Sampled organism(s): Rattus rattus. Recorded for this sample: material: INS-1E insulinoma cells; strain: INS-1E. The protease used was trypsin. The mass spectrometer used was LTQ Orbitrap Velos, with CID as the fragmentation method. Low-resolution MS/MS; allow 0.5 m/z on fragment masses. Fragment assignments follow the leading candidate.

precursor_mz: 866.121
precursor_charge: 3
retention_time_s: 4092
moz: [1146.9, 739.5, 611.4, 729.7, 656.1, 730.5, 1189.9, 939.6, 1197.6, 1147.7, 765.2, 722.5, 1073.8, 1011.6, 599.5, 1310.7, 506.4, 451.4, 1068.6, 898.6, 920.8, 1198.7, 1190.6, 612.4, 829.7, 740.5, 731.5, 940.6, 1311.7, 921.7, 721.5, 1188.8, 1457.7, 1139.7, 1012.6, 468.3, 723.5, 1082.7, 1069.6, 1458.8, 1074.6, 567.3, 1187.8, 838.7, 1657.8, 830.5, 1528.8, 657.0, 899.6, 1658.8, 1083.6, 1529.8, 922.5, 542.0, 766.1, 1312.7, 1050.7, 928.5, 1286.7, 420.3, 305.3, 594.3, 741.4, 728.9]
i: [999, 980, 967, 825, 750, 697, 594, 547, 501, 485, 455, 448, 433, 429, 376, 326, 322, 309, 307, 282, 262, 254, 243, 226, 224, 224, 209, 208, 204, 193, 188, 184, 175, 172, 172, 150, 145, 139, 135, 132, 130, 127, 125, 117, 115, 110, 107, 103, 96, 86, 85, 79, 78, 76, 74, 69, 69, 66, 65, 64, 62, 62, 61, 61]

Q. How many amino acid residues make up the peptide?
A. Length: 17 residues.

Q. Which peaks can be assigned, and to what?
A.
739.5,y3
611.4,y2
729.7,b10++
656.1,b9++
939.6,y5
1197.6,b8
765.2,b11++
722.5,y3-NH3
1073.8,b16++
1011.6,b6
599.5,b8++
1310.7,b9
506.4,b6++
451.4,y1
1068.6,y6
898.6,b5
920.8,b14-H2O++
1198.7,b8 iso1
612.4,y2 iso1
829.7,b12++
740.5,y3 iso1
940.6,y5 iso1
1311.7,b9 iso1
721.5,y3-H2O
1457.7,b10
1139.7,y7
1012.6,b6 iso1
723.5,y3-NH3 iso1
1082.7,b7
1069.6,y6 iso1
1458.8,b10 iso1
567.3,b2
1657.8,b12
1528.8,b11
899.6,b5 iso1
1658.8,b12 iso1
1083.6,b7 iso1
1529.8,b11 iso1
542.0,b7++
1050.7,y6-H2O
1286.7,y8
420.3,b1
594.3,y2-NH3

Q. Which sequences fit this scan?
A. (itraq8)-DFYPAIADLFAESLQC(cam)K(itraq8)
ID confidence: 99%

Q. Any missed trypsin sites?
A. No.

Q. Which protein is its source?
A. Endoplasmic reticulum protein SC65 (P3h4, Q64375, Rattus norvegicus), residues 262 to 278.

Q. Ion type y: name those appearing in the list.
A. y1, y2, y3, y5, y6, y7 and y8.

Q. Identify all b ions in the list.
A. b1, b2, b5, b6, b7, b8, b9, b10, b11, b12 and b16.